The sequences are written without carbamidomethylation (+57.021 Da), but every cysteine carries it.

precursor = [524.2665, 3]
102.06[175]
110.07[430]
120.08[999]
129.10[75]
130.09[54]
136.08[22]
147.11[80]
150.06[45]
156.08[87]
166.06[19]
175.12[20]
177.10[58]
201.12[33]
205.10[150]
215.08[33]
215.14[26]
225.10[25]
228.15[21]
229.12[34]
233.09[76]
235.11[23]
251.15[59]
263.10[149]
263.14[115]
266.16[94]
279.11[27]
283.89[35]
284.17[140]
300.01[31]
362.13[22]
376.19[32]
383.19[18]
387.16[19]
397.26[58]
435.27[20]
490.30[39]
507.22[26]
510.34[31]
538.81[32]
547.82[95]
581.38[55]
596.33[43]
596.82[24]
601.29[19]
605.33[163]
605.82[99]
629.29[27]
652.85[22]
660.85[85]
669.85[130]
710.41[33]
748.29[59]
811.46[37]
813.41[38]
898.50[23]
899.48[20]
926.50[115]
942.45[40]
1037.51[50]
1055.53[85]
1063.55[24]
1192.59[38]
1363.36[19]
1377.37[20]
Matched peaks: 147.11 is y1+ +K | 284.17 is y2+ +H | 397.26 is y3+ +L | 510.34 is y4+ +L | 581.38 is y5+ +A | 490.30 is y8++ +RIE | 547.82 is y9++ +D | 605.33 is y10++ +D | 669.85 is y11++ +E | 233.09 is b2+ +[+27.9949]-GF | 362.13 is b3+ +E | 748.29 is b6+ +DDR | 129.10 is y1-H2O+ | 130.09 is y1-NH3+ | 266.16 is y2-H2O+ | 538.81 is y9-H2O++ | 596.33 is y10-H2O++ | 596.82 is y10-NH3++ | 660.85 is y11-H2O++ | 215.08 is b2-H2O+ | 205.10 is a2+ | 251.15 is internal-LH | 387.16 is internal-DDR | 435.27 is internal-ALLH | 102.06 is imm E | 110.07 is imm H | 120.08 is imm F
Top candidate: [+27.9949]-GFEDDRIEALLHK 0.85; something unlisted 0.15
Elemental formula: C69H107N19O23
Mass error: -0.7 ppm
Intensity explained: 68%
Cleavages seen: 10 of 12
Protein match: Presequence protease, mitochondrial (PITRM1, Q5JRX3)
Residues: 419-431
Species: Homo sapiens
Observed mass: 1569.778 Da
Stretches of unproven order: G1-F2, I7-E8

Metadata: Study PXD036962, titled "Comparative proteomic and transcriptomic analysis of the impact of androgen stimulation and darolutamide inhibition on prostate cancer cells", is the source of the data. Sample origin: Homo sapiens. Experimental condition: strain: VCaP; material: prostate cancer cell line. Digestion protease: trypsin. Fragmentation by HCD; spectra measured on Q Exactive Plus.